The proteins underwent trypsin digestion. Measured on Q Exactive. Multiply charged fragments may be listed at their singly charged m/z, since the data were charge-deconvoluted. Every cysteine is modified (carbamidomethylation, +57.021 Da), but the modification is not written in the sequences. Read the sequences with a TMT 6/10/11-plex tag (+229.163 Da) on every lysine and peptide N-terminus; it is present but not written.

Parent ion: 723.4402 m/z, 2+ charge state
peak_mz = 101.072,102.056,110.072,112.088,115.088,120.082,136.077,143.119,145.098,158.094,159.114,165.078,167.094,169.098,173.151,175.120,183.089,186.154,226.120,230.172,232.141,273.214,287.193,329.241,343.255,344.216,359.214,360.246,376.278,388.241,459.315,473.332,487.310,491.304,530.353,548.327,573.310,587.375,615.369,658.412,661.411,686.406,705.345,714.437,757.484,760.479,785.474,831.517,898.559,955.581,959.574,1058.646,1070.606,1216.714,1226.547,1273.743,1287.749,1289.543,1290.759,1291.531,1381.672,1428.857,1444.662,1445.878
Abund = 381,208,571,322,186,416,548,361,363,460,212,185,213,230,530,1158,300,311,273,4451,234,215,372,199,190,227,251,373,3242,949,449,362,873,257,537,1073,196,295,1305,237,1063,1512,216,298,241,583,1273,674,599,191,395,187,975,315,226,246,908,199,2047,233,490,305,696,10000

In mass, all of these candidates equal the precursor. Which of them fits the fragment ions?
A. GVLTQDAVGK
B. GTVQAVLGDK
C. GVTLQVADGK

B

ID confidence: 99%
Explained peaks: y1 at 376.278, y2 at 491.304, y3 at 548.327, y4 at 661.411, y5 at 760.479, y6 at 831.517, y7 at 959.574, y8 at 1058.646, b1 at 287.193, b2 at 388.241, b3 at 487.310, b4 at 615.369, b5 at 686.406, b6 at 785.474, b7 at 898.559, b8 at 955.581, b9 at 1070.606, a2 at 360.246, a3 at 459.315, a4 at 587.375, a5 at 658.412, a6 at 757.484, precursor-H2O^2 at 714.437, precursor at 1445.878, imm. Q at 101.072, cleaved tag at 230.172